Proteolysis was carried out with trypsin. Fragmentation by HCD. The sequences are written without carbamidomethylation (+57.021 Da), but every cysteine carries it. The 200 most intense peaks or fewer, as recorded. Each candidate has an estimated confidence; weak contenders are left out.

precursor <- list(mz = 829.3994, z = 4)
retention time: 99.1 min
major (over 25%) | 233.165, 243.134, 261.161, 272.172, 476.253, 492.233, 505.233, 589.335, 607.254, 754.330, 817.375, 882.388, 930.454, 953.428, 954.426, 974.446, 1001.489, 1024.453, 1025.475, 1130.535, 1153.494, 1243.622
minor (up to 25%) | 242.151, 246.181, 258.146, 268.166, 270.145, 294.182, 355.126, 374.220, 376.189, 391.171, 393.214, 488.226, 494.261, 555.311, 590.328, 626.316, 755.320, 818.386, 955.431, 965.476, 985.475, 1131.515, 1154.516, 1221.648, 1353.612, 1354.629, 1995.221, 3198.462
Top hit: FLEDPSQLAEIQQDFLSSLEAAQFDTDEK
Confidence: 0.99
Mods: none | Theoretical neutral mass: 3313.5514 Da | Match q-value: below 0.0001 | Order not shown by the fragments: F1-L2, E3-D4, P5-Q7, Q12-S17, S18-L19, T26-K29
Marked peaks: 953.428 [y8], 754.330 [y6], 1130.535 [b10], 492.233 [y4], 1024.453 [y9], 607.254 [y5], 930.454 [b8], 1153.494 [y10], 261.161 [b2], 882.388 [y7], 233.165 [a2], 817.375 [b7], 1001.489 [b9], 505.233 [b4], 1243.622 [b11], 954.426 [y8 M+1], 243.134 [int LE], 1353.612 [y12], 955.431 [y8 M+2], 626.316 [int PSQLAE], 376.189 [int DFL], 258.146 [y2-H2O], 242.151 [int QL]